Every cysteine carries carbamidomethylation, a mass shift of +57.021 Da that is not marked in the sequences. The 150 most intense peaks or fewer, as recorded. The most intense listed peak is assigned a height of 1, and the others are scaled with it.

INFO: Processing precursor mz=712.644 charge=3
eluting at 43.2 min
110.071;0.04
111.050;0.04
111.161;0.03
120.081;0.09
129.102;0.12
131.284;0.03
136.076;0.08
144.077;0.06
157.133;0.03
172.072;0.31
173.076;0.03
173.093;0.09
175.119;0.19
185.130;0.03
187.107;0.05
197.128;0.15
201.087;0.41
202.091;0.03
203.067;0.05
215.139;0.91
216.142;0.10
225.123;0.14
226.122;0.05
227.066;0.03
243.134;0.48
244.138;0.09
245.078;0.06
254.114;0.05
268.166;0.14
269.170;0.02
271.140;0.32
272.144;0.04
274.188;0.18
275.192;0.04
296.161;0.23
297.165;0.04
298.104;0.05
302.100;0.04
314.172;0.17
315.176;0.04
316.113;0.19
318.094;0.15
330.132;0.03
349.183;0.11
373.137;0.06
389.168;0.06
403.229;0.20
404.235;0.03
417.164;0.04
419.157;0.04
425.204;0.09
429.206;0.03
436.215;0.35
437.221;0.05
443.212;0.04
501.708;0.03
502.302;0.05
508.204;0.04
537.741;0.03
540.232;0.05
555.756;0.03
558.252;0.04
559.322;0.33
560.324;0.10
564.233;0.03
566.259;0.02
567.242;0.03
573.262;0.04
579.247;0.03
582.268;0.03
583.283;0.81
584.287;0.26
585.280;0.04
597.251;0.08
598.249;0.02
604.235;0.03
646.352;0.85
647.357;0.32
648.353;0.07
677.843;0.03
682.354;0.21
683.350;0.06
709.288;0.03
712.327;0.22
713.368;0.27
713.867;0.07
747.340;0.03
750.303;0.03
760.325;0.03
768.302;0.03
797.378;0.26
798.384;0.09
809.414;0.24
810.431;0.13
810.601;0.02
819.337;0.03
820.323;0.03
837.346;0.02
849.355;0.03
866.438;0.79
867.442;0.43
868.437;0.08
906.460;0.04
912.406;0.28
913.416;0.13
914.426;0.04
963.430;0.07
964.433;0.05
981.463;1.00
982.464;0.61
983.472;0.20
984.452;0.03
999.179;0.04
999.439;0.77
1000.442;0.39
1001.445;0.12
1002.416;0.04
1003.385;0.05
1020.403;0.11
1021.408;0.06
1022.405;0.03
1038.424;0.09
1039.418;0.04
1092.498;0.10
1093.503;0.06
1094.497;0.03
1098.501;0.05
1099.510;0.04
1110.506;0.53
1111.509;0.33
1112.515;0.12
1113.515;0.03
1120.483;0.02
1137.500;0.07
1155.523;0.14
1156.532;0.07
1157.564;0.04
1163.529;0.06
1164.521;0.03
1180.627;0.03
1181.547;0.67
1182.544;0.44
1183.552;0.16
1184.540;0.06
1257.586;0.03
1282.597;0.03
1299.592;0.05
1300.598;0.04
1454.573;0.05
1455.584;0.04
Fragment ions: 175.119 is y1+ +R, 349.183 is y3+ +SS, 436.215 is y4+ +S, 583.283 is y5+ +F, 682.354 is y6+ +V, 797.378 is y7+ +D, 912.406 is y8+ +D, 999.439 is y9+ +S, 1098.501 is y10+ +V, 1155.523 is y11+ +G, 1299.592 is y13+ +GS, 172.072 is b2+ +NG, 271.140 is b3+ +V, 429.206 is b5+ +GT, 837.346 is b9+, 1038.424 is b12+ +GSG, 1454.573 is b16+, 244.138 is y2-H2O+, 566.259 is y5-NH3+, 254.114 is b3-NH3+, 819.337 is b9-H2O+, 820.323 is b9-NH3+, 1020.403 is b12-H2O+, 144.077 is a2+, 318.094 is SDD internal, 330.132 is DDV internal, 417.164 is VSDD internal, 120.081 is F immonium, 173.076 is b2+ isotope, 272.144 is b3+ isotope, 437.221 is y4+ isotope, 584.287 is y5+ isotope, 798.384 is y7+ isotope, 913.416 is y8+ isotope, 914.426 is y8+ 2nd isotope, 1000.442 is y9+ isotope, 1001.445 is y9+ 2nd isotope, 1021.408 is b12-H2O+ isotope, 1022.405 is b12-H2O+ 2nd isotope, 1099.510 is y10+ isotope, 1156.532 is y11+ isotope, 1300.598 is y13+ isotope, 1455.584 is b16+ isotope
Call: NGVGTSSSM[+15.9949]GSGVSDDVFSSSR - almost certain
Elemental formula: C83H134N26O38S; Bonds covered: 14 of 21; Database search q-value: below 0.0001; From protein: Desmoplakin (DSP, P15924); Protein positions: 2565-2586; Taxon: Homo sapiens; Observed mass: 2134.910 Da; Residues whose order the peaks leave open: N1-G2, G4-T5, S6-M9, G10-S11
Likely co-fragmented peptide: ELAEDGYSGVEVR/2 at m/z 712.34, with 243.134 is b2+, 274.188 is y2+, 314.172 is b3+, 403.229 is y3+, 443.212 is b4+, 502.302 is y4+, 559.322 is y5+, 646.352 is y6+, 809.414 is y7+, 866.438 is y8+, 981.463 is y9+, 1110.506 is y10+, 1181.547 is y11+

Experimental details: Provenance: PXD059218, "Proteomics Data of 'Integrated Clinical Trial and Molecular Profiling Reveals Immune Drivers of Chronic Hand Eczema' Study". The biological material was derived from Homo sapiens. This study profiled chronic hand eczema patients and ran a placebo-controlled trial of dupilumab over 16 weeks. Shotgun proteomics was done on lesional skin biopsies at baseline and week 16, and on serum from patients and healthy donors. Sample conditions: material: skin. The enzyme used for digestion was trypsin. Peptides were fragmented with HCD and the spectra were recorded on Orbitrap Exploris 480.